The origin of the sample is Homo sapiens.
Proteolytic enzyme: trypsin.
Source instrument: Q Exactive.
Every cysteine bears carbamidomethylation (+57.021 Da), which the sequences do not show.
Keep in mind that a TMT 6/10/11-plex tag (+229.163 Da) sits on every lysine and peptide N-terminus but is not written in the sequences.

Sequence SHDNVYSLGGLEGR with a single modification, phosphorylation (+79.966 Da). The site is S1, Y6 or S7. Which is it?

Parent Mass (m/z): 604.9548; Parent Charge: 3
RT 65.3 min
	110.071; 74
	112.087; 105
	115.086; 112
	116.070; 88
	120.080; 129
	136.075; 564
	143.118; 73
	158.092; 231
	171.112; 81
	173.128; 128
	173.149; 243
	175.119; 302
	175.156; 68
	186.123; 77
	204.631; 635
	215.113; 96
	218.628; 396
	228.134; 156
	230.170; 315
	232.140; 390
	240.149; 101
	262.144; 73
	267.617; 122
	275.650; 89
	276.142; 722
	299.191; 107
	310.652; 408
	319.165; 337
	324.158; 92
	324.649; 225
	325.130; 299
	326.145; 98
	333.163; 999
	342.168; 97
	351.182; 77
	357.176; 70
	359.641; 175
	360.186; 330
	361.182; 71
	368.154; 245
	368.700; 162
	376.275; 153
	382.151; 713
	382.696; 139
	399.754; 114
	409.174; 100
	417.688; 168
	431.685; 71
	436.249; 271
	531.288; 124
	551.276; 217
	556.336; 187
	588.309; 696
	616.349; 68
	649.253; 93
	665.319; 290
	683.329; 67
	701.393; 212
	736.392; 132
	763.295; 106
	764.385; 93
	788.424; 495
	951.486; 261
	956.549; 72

Compatible with b3 2+ at 325.130, b4 2+ at 382.151 and y9 at 951.486: S1. Not compatible: Y6. For b3 2+ at 325.130, b4 2+ at 382.151 and y8 at 788.424, S1 gives a match and placement on S7 gives none. The site is S1, that is, S[+79.9663]HDNVYSLGGLEGR.

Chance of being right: 0.99
Interpreted peaks: imm. H at 110.071; imm. R-NH3 at 112.087; imm. Y at 136.075; internal LG-CO at 143.118; y1-NH3 at 158.092; internal LG at 171.112; y1 at 175.119; y2-NH3 at 215.113; b2-H3PO4 2+ at 218.628; internal LGG at 228.134; tag ion at 230.170; y2 at 232.140; b2 2+ at 267.617; b3-H3PO4 2+ at 276.142; b3 2+ at 325.130; b4-H3PO4 2+ at 333.163; internal GGLE at 357.176; y3 at 361.182; b4 2+ at 382.151; b5-H3PO4 2+ at 382.696; b5 2+ at 431.685; b2-H3PO4 at 436.249; y5 at 531.288; b3-H3PO4 at 551.276; y6 at 588.309; b3 at 649.253; b4-H3PO4 at 665.319; y7 at 701.393; b4 at 763.295; b5-H3PO4 at 764.385; y8 at 788.424; y9 at 951.486